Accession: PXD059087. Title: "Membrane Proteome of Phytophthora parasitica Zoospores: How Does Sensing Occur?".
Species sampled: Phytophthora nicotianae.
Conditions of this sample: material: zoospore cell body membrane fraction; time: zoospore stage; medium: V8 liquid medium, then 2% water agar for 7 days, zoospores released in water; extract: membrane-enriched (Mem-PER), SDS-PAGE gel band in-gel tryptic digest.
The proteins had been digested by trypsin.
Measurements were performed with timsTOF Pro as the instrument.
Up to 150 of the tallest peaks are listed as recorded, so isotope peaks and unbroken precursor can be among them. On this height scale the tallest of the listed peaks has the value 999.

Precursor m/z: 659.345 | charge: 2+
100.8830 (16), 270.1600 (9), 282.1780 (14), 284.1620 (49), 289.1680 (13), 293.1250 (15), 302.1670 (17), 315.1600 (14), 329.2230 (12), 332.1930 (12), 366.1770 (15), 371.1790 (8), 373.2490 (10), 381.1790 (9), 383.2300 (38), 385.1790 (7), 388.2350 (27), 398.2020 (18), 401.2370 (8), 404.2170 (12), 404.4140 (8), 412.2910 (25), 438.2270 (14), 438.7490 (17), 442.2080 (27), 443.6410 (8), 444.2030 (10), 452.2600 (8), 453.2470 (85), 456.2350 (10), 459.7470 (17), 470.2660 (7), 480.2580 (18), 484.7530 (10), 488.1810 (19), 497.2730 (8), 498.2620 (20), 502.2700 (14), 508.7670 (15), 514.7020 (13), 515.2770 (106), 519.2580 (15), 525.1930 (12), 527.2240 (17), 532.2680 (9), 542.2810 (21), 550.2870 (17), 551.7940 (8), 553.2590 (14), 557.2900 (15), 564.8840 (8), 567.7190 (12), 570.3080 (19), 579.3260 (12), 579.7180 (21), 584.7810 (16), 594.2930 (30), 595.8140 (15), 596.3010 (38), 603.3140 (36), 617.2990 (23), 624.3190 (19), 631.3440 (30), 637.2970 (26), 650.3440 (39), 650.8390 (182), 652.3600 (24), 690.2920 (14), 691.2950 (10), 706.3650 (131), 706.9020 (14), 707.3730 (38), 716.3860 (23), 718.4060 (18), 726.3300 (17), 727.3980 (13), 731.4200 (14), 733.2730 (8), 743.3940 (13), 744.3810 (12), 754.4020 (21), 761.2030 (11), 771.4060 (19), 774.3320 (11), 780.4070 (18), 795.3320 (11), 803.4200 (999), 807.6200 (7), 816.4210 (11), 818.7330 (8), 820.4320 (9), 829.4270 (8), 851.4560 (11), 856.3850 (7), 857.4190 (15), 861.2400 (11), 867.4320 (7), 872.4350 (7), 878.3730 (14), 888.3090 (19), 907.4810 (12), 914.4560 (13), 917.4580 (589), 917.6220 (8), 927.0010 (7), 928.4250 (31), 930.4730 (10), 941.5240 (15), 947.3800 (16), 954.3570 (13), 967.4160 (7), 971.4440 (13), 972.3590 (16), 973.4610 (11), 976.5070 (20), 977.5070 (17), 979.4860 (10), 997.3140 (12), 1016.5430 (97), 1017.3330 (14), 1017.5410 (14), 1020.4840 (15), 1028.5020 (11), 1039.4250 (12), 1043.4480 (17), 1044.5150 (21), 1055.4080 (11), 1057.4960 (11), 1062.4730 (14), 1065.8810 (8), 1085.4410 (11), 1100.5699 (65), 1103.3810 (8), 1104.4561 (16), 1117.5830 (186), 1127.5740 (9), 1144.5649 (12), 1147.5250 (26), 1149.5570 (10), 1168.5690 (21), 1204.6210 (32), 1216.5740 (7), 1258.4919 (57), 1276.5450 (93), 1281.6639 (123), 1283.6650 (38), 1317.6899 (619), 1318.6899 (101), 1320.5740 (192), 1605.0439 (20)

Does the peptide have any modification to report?
No, none.

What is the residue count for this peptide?
Length: 12 residues.

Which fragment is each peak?
y7 803.4200; precursor 1317.6899; y8 917.4580; y10 1117.5830; precursor-NH3(2+) 650.8390; y6 706.3650; b5 515.2770; precursor M+1 1318.6899; y9 1016.5430; y10-NH3 1100.5699; b3-H2O 284.1620; precursor-H2O(2+) 650.3440; y6 M+1 707.3730; b4-H2O 383.2300; y11 1204.6210; y11-NH3(2+) 594.2930; y3 388.2350; b5-NH3 498.2620; y10-H2O(2+) 550.2870; b3 302.1670; y9(2+) 508.7670; y9 M+1 1017.5410; y4 502.2700; y2 289.1680; b8 816.4210; b9 930.4730; b4 401.2370; b5-H2O 497.2730

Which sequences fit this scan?
ISTVNPGFNVNR 99%

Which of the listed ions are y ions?
y2, y3, y4, y6, y7, y8, y9, y10 and y11.